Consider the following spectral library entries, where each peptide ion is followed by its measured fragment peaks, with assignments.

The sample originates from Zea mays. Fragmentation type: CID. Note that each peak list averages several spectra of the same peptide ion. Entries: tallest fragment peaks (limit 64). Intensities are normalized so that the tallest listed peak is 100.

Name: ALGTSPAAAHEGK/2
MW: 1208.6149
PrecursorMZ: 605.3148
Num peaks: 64
238.1092 3
242.1454 4 b3
254.1482 2
267.1036 2 internal HE
273.1164 3
280.1301 2
297.1811 4
317.1446 4
325.1826 3 b4-H2O
338.1446 5 internal AHE
343.1950 3 b4
384.2206 4
387.1772 3
390.6993 4 y8(2+)
396.2070 3
412.2079 18 b5-H2O
425.2179 4 y9-H2O(2+)
434.2072 6 y9(2+)
442.2102 3
448.2255 3 internal PAAAH
449.2348 4
470.2264 9 y4
471.2411 7
480.2165 7
484.2118 3
495.7254 4
504.2305 3 y11-H2O(2+)
511.2729 2
513.2488 9 y11(2+)
527.2344 3
538.2679 3
541.2632 10 y5
560.7800 8 y12-H2O(2+)
561.7951 4
569.7845 7 y12(2+)
570.3006 5
574.7824 5
577.2542 2
578.2729 5
579.2913 4
587.2935 10
588.2567 2
596.3003 13 precursor-H2O(2+)
596.8047 14 precursor-NH3(2+)
600.2867 3
612.3011 23 y6
638.2867 3
664.2958 10
665.3115 7
665.3278 6 y7-H2O
683.3455 21 y7
684.3346 5
721.3032 4
762.3722 6 y8-H2O
780.3875 100 y8
867.4170 46 y9
870.4197 3
950.4551 4 y10-H2O
963.4467 3
964.4509 3
968.4612 8 y10
1006.4846 4 b11
1007.4767 9 y11-H2O
1025.4872 46 y11
Confidence: high

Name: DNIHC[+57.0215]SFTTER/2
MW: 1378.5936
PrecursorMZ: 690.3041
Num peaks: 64
251.1467 5 internal IH
275.0703 6
304.1571 6 y2
318.1430 6
343.1543 12 b3
405.2046 7 y3
463.1835 9 b4-NH3
480.2134 42 b4
481.1516 5
481.2098 10 b4 M+1
506.2468 21 y4
510.7111 8 y8-NH3(2+)
519.2153 67 y8(2+)
519.7236 46 y8(2+) M+1
520.7127 5
524.2107 7
538.3012 7
554.2413 6
568.7422 7
575.7553 26 y9(2+)
576.2693 6
581.2527 11
594.2646 8
595.2226 7
596.2354 5
602.2485 6
612.2452 9 a5
616.2555 6
623.2111 6 b5-NH3
624.2828 7 y10-NH3(2+)
632.7813 23 y10(2+)
638.7616 7
640.2409 36 b5
647.0340 7
653.3194 14 y5
673.2705 14
681.2954 25 precursor-H2O(2+)
681.7777 47 precursor-NH3(2+)
682.2415 6
706.2928 6
714.3069 8
720.1334 5
724.2977 7
740.3435 52 y6
811.0122 6
838.3763 6
843.6895 13
844.3803 7
845.0452 6
850.4069 9
874.3449 9 b7
875.7206 6
876.3752 23
882.0461 10
882.7283 5
885.7073 5
886.0172 7
900.3715 86 y7
901.3280 6
932.4331 12
975.3882 9 b8
1021.4085 8
1037.4344 100 y8
1150.5184 6 y9
Confidence: high

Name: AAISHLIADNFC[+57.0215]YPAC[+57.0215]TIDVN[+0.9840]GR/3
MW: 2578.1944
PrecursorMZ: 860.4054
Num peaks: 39
347.1619 16 y3
446.2260 11 y4
552.2524 76 y10(2+)
554.7770 9
563.2512 6
563.7991 10
577.2955 20 b11(2+)
585.8112 13
586.3099 15
611.8033 23
612.3088 28
633.7842 41 y11(2+)
643.3168 14
657.3090 22 b12(2+)
674.3362 24 y6
693.3378 33
706.4165 25 b7
713.8001 11 y12(2+)
724.8396 9
738.8430 26 b13(2+)
775.3898 23 y7
777.4550 11 b8
787.8770 14
824.3893 6
854.3897 15 precursor-H2O(3+)
862.0298 13
862.3501 10
862.4075 14
892.4778 8 b9
935.4111 19 y8
937.4080 8
1007.4460 11
1010.9674 6
1067.9886 10
1103.4994 100 y10
1153.5872 13 b11
1223.6066 8
1266.5739 12 y11
1477.6908 6
Confidence: high

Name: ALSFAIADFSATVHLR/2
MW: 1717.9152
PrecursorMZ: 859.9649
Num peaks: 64
207.1095 7
254.1463 9 b3-H2O
255.1539 7
307.1354 10
313.1606 8
330.1754 7
377.1724 18
387.2380 7
389.1329 8
391.2261 6
401.2127 12 b4-H2O
409.1632 5
425.2548 9 y3
427.1765 13
427.2262 5
429.2111 6
444.2549 6
455.2099 6
462.2624 27 a5
465.2436 5
472.2513 27 b5-H2O
490.2653 18 b5
491.2593 21
514.2940 5
524.3244 18 y4
535.2475 5
559.2801 5
559.3309 7
575.3465 14 a6
576.3574 11 a6 M+1
586.3400 7
603.3442 24 b6
613.2408 17
625.3724 9 y5
650.8425 10 y12(2+)
674.3695 13 b7
696.4088 14 y6
712.3025 5
724.3735 14 y13(2+)
758.8887 9 y14-H2O(2+)
759.3712 9 y14-NH3(2+)
767.8979 13 y14(2+)
768.3944 28
779.3940 5
783.4365 63 y7
790.4110 15
791.4031 8
824.4434 8 y15(2+)
829.3797 8
831.4322 5
851.9636 13
930.5098 30 y8
932.5029 7
988.5230 6
1010.4931 12
1027.5074 5 y9-H2O
1028.4847 7 y9-NH3
1045.5305 47 y9
1116.5728 100 y10
1133.3518 5
1212.6290 5 y11-NH3
1229.6490 27 y11
1300.6873 20 y12
1451.7535 6
Confidence: high

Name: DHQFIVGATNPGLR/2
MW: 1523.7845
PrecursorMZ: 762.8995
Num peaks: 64
219.1085 4
228.1287 7
253.0880 9 b2
330.1758 4
347.2027 21
359.1679 5
375.1948 12
381.1423 11 b3
407.1666 6
421.2197 4
430.2383 12
431.2314 4
442.2673 7 y4
448.2499 5
449.2166 4
461.2149 4
478.2410 12
506.2358 20
528.2099 20 b4
535.2733 17
543.3043 4
577.3072 8
577.7429 17
591.1926 4
605.3022 23
613.3003 4 a5
641.2948 15 b5
651.2787 24
658.3560 4
683.2491 5
686.7911 14
695.3050 18
697.7535 11
704.7550 6
705.3732 4 y13(2+)
710.7586 5
711.2647 7
714.4022 4
719.7665 26
720.2639 27
720.3234 5
724.3385 6
740.3589 13 b6
741.7786 9
753.8807 5 precursor-H2O(2+)
754.3842 7 precursor-NH3(2+)
754.8764 6 precursor-NH3(2+) M+1
755.8312 8
756.3181 5
764.8325 31
765.3574 4
785.4140 30 y8
809.3451 30
884.4846 20 y9
924.3682 100
952.4445 8 b9-NH3
997.5597 9 y10
1005.4280 5
1023.4375 70
1144.6357 5 y11
1145.6344 5 y11 M+1
1154.4742 48
1301.5365 11
1372.5778 6
Confidence: high